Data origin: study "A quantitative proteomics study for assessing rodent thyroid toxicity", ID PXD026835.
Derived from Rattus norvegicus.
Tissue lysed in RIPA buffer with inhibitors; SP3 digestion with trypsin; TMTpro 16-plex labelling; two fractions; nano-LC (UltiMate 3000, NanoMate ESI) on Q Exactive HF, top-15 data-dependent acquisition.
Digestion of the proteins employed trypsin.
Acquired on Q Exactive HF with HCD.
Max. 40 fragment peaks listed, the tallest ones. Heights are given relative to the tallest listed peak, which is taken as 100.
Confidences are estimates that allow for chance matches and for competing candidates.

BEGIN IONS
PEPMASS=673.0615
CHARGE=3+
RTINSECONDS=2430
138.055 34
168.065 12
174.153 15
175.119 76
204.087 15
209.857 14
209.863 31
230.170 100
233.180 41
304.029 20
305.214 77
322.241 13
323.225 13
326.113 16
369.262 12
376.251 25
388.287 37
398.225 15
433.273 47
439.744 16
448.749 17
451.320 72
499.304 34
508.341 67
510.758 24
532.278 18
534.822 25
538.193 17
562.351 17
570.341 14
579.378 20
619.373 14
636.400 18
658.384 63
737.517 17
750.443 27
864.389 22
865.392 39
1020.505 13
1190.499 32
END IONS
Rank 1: (+304.21)-K(+304.21)MEAAQNQGK(+304.21) [high, 99%]
Calculated monoisotopic mass: 2016.1608 Da
Precursor mass error: +0.9 ppm
Explained intensity: 32%
Bond coverage: 8 of 9
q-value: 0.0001
From protein: Ribosome-binding protein 1 (Rrbp1, F1M853)
Residues: 541-550
Precursor neutral mass: 2016.163 Da
What each peak is: tag ion 305.214; b1^2+ 369.262; y1 451.320; b3^2+ 499.304; y2 508.341; b4^2+ 534.822; b5^2+ 570.341; y3-17 619.373; y3 636.400; b1 737.517; y4 750.443